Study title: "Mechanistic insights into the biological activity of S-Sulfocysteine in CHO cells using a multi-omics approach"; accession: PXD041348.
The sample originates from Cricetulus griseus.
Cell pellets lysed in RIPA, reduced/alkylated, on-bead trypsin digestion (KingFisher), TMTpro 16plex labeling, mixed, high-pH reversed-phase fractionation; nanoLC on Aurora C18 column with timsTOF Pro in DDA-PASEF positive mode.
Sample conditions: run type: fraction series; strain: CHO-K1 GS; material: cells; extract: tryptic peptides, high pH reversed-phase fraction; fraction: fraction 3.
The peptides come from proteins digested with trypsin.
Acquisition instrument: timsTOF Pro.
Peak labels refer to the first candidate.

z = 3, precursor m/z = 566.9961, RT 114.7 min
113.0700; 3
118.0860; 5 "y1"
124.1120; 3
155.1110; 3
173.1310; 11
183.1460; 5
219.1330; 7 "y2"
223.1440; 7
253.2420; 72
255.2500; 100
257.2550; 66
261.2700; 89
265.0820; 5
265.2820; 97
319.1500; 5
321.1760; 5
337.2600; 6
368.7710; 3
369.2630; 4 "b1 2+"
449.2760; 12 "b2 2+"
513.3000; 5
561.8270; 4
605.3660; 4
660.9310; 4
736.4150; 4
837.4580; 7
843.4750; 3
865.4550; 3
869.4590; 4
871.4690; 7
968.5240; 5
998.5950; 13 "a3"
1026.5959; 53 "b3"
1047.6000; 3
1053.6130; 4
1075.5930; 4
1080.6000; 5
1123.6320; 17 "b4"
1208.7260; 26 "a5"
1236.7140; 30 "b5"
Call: (tmtpro)-K(tmtpro)C(cam)EPIIMTV
Probability: 0.99
Mods: a TMTpro tag on the N-terminus, a TMTpro tag on K1 and carbamidomethylation on C2; Monoisotopic mass: 1697.9705 Da; Precursor mass error: -2.4 ppm; Intensity explained: 23%; Bonds covered: 7 of 8; Neutral mass: 1697.966 Da; Specificity: one end was not made by the enzyme